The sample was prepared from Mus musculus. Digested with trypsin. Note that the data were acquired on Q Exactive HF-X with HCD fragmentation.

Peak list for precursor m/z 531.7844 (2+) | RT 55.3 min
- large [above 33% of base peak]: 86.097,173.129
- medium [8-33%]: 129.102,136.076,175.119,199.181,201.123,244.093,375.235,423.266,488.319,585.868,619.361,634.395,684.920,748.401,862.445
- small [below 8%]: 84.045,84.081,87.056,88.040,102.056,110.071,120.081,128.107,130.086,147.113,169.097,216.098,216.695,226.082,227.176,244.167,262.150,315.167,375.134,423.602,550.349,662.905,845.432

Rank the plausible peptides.
1) SINEMLLSR (99%)

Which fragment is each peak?
84.05 immonium E-H2O; 86.10 immonium L/I; 87.06 immonium N; 102.06 immonium E; 173.13 a2; 175.12 y1; 199.18 internal-LL-CO; 201.12 b2; 216.10 internal-NE-CO; 226.08 internal-NE-H2O; 227.18 internal-LL; 244.09 internal-NE; 262.15 y2; 315.17 b3; 375.13 internal-NEM; 375.24 y3; 488.32 y4; 619.36 y5; 748.40 y6; 862.45 y7